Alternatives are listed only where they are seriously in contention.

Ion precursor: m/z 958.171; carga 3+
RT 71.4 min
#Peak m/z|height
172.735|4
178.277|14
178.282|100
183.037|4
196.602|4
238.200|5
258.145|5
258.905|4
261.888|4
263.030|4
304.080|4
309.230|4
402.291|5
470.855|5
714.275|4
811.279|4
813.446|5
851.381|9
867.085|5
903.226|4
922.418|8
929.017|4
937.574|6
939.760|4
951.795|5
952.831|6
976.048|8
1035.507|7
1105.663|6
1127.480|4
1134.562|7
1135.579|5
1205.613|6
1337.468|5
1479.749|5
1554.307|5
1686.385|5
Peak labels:
851.381 y7
922.418 y8 +A
1035.507 y9 +L
1134.562 y10 +V
1205.613 y11 +A
937.574 b9
1105.663 b11 +PA
976.048 b19++
258.145 y2-H2O
Proposed peptides:
#1 IDLSLKPGLPAFQDTAAVLAEEM[Oxidation]AVEK (confidence 0.90)
PTMs: oxidation on M23; Theoretical neutral mass: 2871.4940 Da; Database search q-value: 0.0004; Order taken from the database: I1-L9, P10-A11, F12-A16, E21-K27

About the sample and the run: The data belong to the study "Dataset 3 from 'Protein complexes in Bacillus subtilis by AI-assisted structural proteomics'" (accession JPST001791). The biological source of the sample is Bacillus subtilis subsp. subtilis str. 168. Conditions of this sample: strain: 168; material: cells, soluble proteome; treatment: in-cell crosslinking with DSSO; extract: crosslinked peptides enriched by cation exchange and size exclusion chromatography. Proteolysis: trypsin. MS used: Orbitrap Fusion Lumos.